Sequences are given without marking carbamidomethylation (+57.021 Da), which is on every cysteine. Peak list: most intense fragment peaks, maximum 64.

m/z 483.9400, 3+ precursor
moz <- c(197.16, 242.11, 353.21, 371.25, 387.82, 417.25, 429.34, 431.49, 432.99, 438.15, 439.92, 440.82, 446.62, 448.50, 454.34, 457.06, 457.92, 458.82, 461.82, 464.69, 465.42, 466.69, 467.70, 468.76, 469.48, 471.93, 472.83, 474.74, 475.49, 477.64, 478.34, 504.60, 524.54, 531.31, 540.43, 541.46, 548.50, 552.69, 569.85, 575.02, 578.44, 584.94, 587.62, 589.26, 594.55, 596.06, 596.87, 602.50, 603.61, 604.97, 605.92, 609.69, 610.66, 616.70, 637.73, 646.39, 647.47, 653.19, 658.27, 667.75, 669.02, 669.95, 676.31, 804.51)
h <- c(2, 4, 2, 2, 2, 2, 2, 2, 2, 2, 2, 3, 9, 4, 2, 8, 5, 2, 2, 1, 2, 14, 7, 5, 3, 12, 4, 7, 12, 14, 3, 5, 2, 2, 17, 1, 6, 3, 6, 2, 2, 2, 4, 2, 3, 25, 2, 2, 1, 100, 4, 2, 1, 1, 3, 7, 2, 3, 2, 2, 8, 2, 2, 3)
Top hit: LKEAFSKAAQQTK (0.99)
Elemental formula: C64H108N18O20; Monoisotopic mass: 1448.7987 Da; Error: -0.4 ppm; Cleavages seen: 5 of 12; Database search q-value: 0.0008; Order taken from the database: A4-F5, S6-K7, A8-K13
Fragment assignments: b2 at 242.11, y8++ at 431.49, y12+++ at 446.62, y10++ at 540.43, y11-H2O++ at 596.06, y11++ at 604.97, y6 at 646.39, y6 13C at 647.47, y12++ at 669.02, b7 at 804.51

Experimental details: Species in the dataset: Mus musculus and Rattus norvegicus. Sample conditions: material: brain plasma membrane-enriched fraction; extract: solubilised in ComplexioLyte CL-91. Cleavage enzyme: trypsin. Fragment tolerance: 0.5 m/z.